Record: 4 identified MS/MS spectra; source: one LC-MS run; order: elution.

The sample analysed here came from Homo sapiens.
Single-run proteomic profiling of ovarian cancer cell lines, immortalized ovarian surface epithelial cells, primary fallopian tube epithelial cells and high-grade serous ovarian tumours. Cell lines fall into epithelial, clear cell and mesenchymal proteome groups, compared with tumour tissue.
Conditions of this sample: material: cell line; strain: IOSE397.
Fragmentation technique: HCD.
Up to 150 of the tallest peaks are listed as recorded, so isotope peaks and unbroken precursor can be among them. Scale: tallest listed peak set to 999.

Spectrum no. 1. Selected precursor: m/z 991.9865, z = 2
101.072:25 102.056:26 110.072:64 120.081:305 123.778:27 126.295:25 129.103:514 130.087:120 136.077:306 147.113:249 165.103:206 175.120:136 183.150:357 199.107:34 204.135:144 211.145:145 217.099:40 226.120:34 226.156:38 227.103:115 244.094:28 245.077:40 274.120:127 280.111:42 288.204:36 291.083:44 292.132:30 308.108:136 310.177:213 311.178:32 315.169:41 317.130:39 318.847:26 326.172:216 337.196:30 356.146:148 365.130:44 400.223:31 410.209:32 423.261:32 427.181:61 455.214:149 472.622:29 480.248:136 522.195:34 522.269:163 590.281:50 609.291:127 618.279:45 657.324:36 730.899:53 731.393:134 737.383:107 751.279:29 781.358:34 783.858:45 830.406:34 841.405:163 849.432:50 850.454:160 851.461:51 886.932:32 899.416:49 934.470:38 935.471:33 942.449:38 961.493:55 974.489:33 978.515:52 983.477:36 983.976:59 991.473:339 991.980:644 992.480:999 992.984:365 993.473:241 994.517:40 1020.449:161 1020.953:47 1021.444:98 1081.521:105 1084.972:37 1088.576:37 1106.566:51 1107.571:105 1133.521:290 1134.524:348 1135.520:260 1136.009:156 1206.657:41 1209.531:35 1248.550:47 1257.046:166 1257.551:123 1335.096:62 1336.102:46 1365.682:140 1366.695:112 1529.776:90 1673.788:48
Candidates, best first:
1. PIDEYC[Carbamidomethyl]VQQLKEFEGK (99%)
Assigned peaks: y1 = 147.113; y2 = 204.135; y4 = 480.248; y5 = 609.291; y6 = 737.383; y7 = 850.454; y8 = 978.515; y11 = 1365.682; b2 = 211.145; b3 = 326.172; b4 = 455.214; b5 = 618.279; y1-H2O = 129.103; y1-NH3 = 130.087; y3-H2O = 315.169; y8-NH3 = 961.493; y9-H2O = 1088.576; a2 = 183.150; a5 = 590.281; parent-NH3++ = 983.477; parent++ = 991.980; Imm-Q = 101.072; Imm-E = 102.056; Imm-F = 120.081; Imm-Y = 136.077; y7 isotope = 851.461; parent-NH3++ isotope = 983.976; parent++ isotope = 992.480; parent++ 2nd isotope = 992.984; y11 isotope = 1366.695

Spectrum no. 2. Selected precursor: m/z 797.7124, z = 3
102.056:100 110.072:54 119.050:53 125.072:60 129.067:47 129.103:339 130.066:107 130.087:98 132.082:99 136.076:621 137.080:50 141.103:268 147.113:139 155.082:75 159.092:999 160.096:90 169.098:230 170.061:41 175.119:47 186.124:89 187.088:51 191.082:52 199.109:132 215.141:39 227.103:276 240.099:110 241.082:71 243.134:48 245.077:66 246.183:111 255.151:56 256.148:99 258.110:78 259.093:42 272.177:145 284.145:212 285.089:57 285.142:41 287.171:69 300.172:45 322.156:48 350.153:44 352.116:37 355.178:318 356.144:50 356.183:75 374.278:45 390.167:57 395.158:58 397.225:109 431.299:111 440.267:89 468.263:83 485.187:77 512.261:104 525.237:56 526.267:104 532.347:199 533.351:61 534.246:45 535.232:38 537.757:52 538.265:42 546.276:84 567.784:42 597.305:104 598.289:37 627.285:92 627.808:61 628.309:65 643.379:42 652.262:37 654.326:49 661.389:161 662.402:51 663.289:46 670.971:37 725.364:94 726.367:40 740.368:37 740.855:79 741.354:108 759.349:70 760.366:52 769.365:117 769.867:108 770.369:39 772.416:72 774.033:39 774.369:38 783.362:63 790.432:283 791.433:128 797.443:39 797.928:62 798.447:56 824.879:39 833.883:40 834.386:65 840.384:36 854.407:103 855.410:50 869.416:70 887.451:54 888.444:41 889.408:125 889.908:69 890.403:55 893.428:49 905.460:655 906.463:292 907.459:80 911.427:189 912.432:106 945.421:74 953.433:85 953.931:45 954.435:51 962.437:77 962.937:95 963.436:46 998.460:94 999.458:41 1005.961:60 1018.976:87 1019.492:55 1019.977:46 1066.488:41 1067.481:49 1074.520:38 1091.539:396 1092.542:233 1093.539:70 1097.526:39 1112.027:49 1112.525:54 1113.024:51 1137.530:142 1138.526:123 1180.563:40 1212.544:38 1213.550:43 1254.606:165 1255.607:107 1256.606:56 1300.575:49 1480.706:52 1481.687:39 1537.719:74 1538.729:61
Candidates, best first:
1. APWIEQEGPEYWDEETGKVK (99%)
Assigned peaks: y1 = 147.113; y2 = 246.183; y3 = 374.278; y4 = 431.299; y5 = 532.347; y6 = 661.389; y7 = 790.432; y8 = 905.460; y9 = 1091.539; y9++ = 546.276; y10 = 1254.606; y10++ = 627.808; y12 = 1480.706; y12++ = 740.855; y13 = 1537.719; y13++ = 769.365; y14++ = 833.883; y16++ = 962.437; y17++ = 1018.976; y18++ = 1112.027; y19+++ = 774.033; b2 = 169.098; b3 = 355.178; b4 = 468.263; b5 = 597.305; b6 = 725.364; b7 = 854.407; b8 = 911.427; b10 = 1137.530; y1-H2O = 129.103; y1-NH3 = 130.087; y6-H2O = 643.379; y7-H2O = 772.416; y8-H2O = 887.451; y9-NH3 = 1074.520; y9-NH3++ = 537.757; y13-H2O++ = 760.366; y14-H2O++ = 824.879; y15-NH3++ = 889.408; y16-H2O++ = 953.433; a2 = 141.103; a4 = 440.267; GP internal = 155.082; GK internal = 186.124; PE-CO internal = 199.109; IE-CO internal = 215.141; PE internal = 227.103; EQ-H2O internal = 240.099; EE-H2O internal = 241.082; IE internal = 243.134; DE internal = 245.077; EQ internal = 258.110; EE internal = 259.093; WI-CO internal = 272.177; TGK internal = 287.171; WI internal = 300.172; YW-CO internal = 322.156; YW internal = 350.153; PEY internal = 390.167; PWI internal = 397.225; PWIE internal = 526.267; PWIEQ internal = 654.326; Imm-E = 102.056; Imm-Y = 136.076; Imm-W = 159.092; Imm-Y isotope = 137.080; Imm-W isotope = 160.096; b3 isotope = 356.183; y5 isotope = 533.351; y10++ isotope = 628.309; b6 isotope = 726.367; y12++ isotope = 741.354; y13++ isotope = 769.867; y13++ 2nd isotope = 770.369; y19+++ isotope = 774.369; y7 isotope = 791.433; y14++ isotope = 834.386; b7 isotope = 855.410; y15-NH3++ isotope = 889.908; y15-NH3++ 2nd isotope = 890.403; y8 isotope = 906.463; y8 2nd isotope = 907.459; b8 isotope = 912.432; y16-H2O++ isotope = 953.931; y16-H2O++ 2nd isotope = 954.435; y16++ isotope = 962.937; y16++ 2nd isotope = 963.436; y9 isotope = 1092.542; y9 2nd isotope = 1093.539; y18++ isotope = 1112.525; y18++ 2nd isotope = 1113.024; b10 isotope = 1138.526; y10 isotope = 1255.607; y10 2nd isotope = 1256.606; y13 isotope = 1538.729

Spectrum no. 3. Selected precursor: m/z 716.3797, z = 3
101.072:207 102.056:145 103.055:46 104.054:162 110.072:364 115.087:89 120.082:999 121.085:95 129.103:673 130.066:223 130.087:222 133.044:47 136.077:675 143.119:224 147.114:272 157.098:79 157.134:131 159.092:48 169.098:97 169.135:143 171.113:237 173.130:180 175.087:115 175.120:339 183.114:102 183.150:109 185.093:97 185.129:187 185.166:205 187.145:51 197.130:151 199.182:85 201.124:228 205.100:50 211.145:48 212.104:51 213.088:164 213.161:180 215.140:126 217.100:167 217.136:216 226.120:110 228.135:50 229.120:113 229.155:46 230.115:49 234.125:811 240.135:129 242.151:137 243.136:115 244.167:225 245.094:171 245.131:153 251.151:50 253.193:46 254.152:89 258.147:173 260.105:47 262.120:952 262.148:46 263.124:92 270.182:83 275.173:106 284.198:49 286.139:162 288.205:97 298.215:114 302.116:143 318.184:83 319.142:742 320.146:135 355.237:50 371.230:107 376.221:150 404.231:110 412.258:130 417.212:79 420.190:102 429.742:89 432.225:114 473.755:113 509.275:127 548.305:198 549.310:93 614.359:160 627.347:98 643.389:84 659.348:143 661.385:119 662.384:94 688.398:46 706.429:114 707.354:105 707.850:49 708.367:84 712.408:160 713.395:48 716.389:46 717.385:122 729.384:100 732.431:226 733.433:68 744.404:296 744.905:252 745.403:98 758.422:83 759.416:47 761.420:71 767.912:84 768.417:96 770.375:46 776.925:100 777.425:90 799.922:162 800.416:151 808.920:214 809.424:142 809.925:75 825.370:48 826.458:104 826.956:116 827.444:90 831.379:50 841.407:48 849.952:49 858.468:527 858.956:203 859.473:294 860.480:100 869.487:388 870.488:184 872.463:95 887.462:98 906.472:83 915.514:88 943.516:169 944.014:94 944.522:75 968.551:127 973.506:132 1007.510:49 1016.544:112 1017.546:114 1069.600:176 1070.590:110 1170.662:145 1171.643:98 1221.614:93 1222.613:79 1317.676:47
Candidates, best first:
1. NFGIVEGLM[Oxidation]TTVHAITATQK (99%)
Assigned peaks: y1 = 147.114; y2 = 275.173; y3 = 376.221; y5 = 548.305; y6 = 661.385; y7 = 732.431; y8 = 869.487; y9 = 968.551; y10 = 1069.600; y11 = 1170.662; y12 = 1317.676; y12++ = 659.348; y14++ = 744.404; y15++ = 808.920; y16++ = 858.468; y18++ = 943.516; b2 = 262.120; b3 = 319.142; b4 = 432.225; b13++ = 708.367; y1-H2O = 129.103; y1-NH3 = 130.087; y2-NH3 = 258.147; y6-H2O = 643.389; y12-CH4SO++ = 627.347; y15-CH4SO++ = 776.925; y15-H2O++ = 799.922; y16-CH4SO++ = 826.458; y16-NH3++ = 849.952; y17-NH3++ = 906.472; b2-NH3 = 245.094; b3-NH3 = 302.116; a2 = 234.125; a4 = 404.231; GI-CO internal = 143.119; AI-CO internal = 157.134; GI internal = 171.113; TV-CO internal = 173.130; TV-H2O internal = 183.114; AI internal = 185.129; IV-CO internal = 185.166; IT-CO internal = 187.145; IT-H2O internal = 197.130; TV internal = 201.124; FG internal = 205.100; TQ-H2O internal = 212.104; IV internal = 213.161; IT internal = 215.140; VE internal = 229.120; TQ internal = 230.115; GIV internal = 270.182; VEG internal = 286.139; FGI internal = 318.184; Imm-Q = 101.072; Imm-E = 102.056; Imm-M = 104.054; Imm-H = 110.072; Imm-F = 120.082; Imm-F isotope = 121.085; b2 isotope = 263.124; b3 isotope = 320.146; y5 isotope = 549.310; y6 isotope = 662.384; y7 isotope = 733.433; y14++ isotope = 744.905; y14++ 2nd isotope = 745.403; y15-CH4SO++ isotope = 777.425; y15-H2O++ isotope = 800.416; y15++ isotope = 809.424; y15++ 2nd isotope = 809.925; y16-CH4SO++ isotope = 826.956; y8 isotope = 870.488; y18++ isotope = 944.014; y18++ 2nd isotope = 944.522

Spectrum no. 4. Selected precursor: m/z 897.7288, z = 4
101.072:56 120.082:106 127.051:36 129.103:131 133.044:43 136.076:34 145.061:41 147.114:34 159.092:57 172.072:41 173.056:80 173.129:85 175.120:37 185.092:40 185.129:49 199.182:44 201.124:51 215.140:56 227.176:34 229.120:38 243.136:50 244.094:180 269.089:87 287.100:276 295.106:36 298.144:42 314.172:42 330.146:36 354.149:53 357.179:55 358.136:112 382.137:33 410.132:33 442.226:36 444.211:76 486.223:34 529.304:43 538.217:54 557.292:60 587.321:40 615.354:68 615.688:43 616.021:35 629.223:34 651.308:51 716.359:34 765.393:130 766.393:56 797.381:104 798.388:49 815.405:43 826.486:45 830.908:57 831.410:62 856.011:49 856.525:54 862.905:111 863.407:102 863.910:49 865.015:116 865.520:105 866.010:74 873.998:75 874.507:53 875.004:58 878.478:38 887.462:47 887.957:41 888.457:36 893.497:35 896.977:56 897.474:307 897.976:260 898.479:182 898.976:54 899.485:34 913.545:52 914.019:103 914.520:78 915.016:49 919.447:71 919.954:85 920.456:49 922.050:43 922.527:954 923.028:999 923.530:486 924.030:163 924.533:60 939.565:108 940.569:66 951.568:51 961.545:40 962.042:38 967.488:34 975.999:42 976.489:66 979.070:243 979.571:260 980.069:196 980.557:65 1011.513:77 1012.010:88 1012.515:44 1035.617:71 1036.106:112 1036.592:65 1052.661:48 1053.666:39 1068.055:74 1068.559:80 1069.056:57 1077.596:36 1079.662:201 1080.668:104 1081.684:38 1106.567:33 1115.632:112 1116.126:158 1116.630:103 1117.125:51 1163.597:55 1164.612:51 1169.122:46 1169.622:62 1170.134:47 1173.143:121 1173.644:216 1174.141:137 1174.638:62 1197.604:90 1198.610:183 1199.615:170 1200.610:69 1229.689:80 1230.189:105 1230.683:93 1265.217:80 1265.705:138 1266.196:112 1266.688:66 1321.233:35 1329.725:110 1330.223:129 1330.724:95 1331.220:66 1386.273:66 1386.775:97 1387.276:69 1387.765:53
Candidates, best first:
1. DGNASGTTLLEALDC[Carbamidomethyl]ILPPTRPTDKPLRLPLQD (99%)
Assigned peaks: y8 = 951.568; y9 = 1079.662; y15++ = 873.998; y16++ = 922.527; y16+++ = 615.354; y17++ = 979.070; y18++ = 1035.617; y19++ = 1115.632; y20++ = 1173.143; y21++ = 1229.689; y22++ = 1265.217; y23++ = 1329.725; y24++ = 1386.273; y29+++ = 1077.596; b2 = 173.056; b3 = 287.100; b4 = 358.136; b23++ = 1197.604; y2-H2O = 244.094; y3-H2O = 357.179; y16-NH3++ = 914.019; b3-H2O = 269.089; a2 = 145.061; GN internal = 172.072; AL internal = 185.129; LL-CO internal = 199.182; LD-CO internal = 201.124; TL internal = 215.140; LL internal = 227.176; LD internal = 229.120; LE internal = 243.136; LEA internal = 314.172; Imm-Q = 101.072; Imm-C(cam) = 133.044; y16+++ isotope = 615.688; y16+++ 2nd isotope = 616.021; y15++ isotope = 874.507; y15++ 2nd isotope = 875.004; y16-NH3++ isotope = 914.520; y16-NH3++ 2nd isotope = 915.016; y16++ isotope = 923.028; y16++ 2nd isotope = 923.530; y16++ 3rd isotope = 924.030; y17++ isotope = 979.571; y17++ 2nd isotope = 980.069; y9 isotope = 1080.668; y19++ isotope = 1116.126; y19++ 2nd isotope = 1116.630; y19++ 3rd isotope = 1117.125; y20++ isotope = 1173.644; y20++ 2nd isotope = 1174.141; y20++ 3rd isotope = 1174.638; y21++ isotope = 1230.189; y21++ 2nd isotope = 1230.683; y23++ isotope = 1330.223; y23++ 2nd isotope = 1330.724; y23++ 3rd isotope = 1331.220; y24++ isotope = 1386.775; y24++ 2nd isotope = 1387.276